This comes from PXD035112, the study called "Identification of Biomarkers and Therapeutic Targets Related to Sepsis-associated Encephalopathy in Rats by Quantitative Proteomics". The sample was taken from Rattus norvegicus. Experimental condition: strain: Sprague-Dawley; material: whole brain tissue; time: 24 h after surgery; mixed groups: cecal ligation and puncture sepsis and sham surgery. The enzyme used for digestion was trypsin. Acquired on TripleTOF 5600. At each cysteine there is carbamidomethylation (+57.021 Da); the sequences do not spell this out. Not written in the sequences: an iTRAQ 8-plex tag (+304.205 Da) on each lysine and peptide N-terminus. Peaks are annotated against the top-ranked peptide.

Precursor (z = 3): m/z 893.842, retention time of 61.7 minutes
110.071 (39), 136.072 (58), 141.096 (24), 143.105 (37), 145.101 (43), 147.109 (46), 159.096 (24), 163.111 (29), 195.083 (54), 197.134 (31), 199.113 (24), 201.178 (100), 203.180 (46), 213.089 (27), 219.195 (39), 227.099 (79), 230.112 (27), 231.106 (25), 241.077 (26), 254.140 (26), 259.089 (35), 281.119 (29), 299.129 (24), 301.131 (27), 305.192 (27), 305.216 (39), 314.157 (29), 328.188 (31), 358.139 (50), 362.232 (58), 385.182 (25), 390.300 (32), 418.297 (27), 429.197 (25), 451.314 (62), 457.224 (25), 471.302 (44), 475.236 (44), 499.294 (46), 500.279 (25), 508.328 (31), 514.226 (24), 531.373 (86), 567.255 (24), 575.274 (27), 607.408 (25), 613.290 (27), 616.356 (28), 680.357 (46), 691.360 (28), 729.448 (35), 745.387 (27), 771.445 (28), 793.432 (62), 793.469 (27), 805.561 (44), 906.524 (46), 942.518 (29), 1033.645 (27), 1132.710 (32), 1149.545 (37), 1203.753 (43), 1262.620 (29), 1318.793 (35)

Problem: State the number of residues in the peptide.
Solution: Residue count: 19.

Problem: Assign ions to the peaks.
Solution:
- Imm-H, 110.071
- Imm-Y, 136.072
- b1, 362.232
- y1, 451.314
- internal ELVD, 457.224
- a2, 471.302
- b6^2+, 475.236
- b2, 499.294
- y6-18^2+, 508.328
- b8^2+, 575.274
- y2, 607.408
- b4-18, 745.387
- y4, 805.561
- y6, 1033.645
- y7, 1132.710
- b8, 1149.545
- y8, 1203.753
- b9, 1262.620
- y9, 1318.793

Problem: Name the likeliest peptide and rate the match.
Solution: GHYTEGAELVDAVLDVVRK
Posterior probability: 0.99
Alternatives: none in contention

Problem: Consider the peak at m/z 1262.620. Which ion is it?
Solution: That's b9 at m/z 1262.620, in other words the first 9 residues (GHYTEGAEL), charge 1+.

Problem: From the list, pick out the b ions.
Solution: b1, b2, b6, b8 and b9.

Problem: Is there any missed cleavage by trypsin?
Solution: Number missed: 1, directly after R18.

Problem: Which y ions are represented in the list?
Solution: y1, y2, y4, y6, y7, y8 and y9.